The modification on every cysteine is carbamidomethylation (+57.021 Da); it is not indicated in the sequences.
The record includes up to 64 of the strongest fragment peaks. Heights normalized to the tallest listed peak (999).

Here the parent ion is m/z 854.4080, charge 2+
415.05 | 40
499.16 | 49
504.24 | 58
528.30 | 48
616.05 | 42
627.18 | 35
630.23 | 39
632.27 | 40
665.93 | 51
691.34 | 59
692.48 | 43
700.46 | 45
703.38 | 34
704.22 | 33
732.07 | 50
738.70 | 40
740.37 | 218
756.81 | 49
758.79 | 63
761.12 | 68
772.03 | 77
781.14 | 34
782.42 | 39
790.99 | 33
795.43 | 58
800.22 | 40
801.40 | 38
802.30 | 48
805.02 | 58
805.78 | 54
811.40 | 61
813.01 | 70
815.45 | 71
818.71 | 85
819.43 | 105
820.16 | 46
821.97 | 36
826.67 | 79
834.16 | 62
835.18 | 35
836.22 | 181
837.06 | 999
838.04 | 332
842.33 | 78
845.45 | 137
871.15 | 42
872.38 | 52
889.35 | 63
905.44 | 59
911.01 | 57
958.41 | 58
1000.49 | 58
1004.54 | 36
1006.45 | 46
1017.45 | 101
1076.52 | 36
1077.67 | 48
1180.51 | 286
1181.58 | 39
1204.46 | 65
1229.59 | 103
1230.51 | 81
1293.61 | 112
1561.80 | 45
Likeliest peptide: DIGEIYQQEQDLEK (prob. 99%)
Calculated mass: 1706.7999 Da; Error: +0.9 ppm; Backbone bonds with an ion: 8 of 13
Fragment ions:
415.05 | 40 (b4)
499.16 | 49 (unknown)
504.24 | 58 (y4)
528.30 | 48 (b5)
616.05 | 42 (unknown)
627.18 | 35 (unknown)
630.23 | 39 (unknown)
632.27 | 40 (y5)
665.93 | 51 (unknown)
691.34 | 59 (b6)
692.48 | 43 (unknown)
700.46 | 45 (unknown)
703.38 | 34 (unknown)
704.22 | 33 (unknown)
732.07 | 50 (unknown)
738.70 | 40 (unknown)
740.37 | 218 (y12++)
756.81 | 49 (unknown)
758.79 | 63 (unknown)
761.12 | 68 (unknown)
772.03 | 77 (unknown)
781.14 | 34 (unknown)
782.42 | 39 (unknown)
790.99 | 33 (unknown)
795.43 | 58 (unknown)
800.22 | 40 (unknown)
801.40 | 38 (unknown)
802.30 | 48 (b7-NH3)
805.02 | 58 (unknown)
805.78 | 54 (unknown)
811.40 | 61 (unknown)
813.01 | 70 (unknown)
815.45 | 71 (unknown)
818.71 | 85 (unknown)
819.43 | 105 (b7)
820.16 | 46 (unknown)
821.97 | 36 (unknown)
826.67 | 79 (unknown)
834.16 | 62 (unknown)
835.18 | 35 (unknown)
836.22 | 181 (unknown)
837.06 | 999 (unknown)
838.04 | 332 (unknown)
842.33 | 78 (unknown)
845.45 | 137 (precursor-H2O++)
871.15 | 42 (unknown)
872.38 | 52 (y7-NH3)
889.35 | 63 (y7)
905.44 | 59 (unknown)
911.01 | 57 (unknown)
958.41 | 58 (unknown)
1000.49 | 58 (y8-NH3)
1004.54 | 36 (unknown)
1006.45 | 46 (unknown)
1017.45 | 101 (y8)
1076.52 | 36 (b9)
1077.67 | 48 (unknown)
1180.51 | 286 (y9)
1181.58 | 39 (y9 isotope)
1204.46 | 65 (b10)
1229.59 | 103 (unknown)
1230.51 | 81 (unknown)
1293.61 | 112 (y10)
1561.80 | 45 (b13)

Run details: Peptides were produced with trypsin as the protease. The technique used to fragment the peptides was CID. Fragment m/z values are accurate only to about 0.5.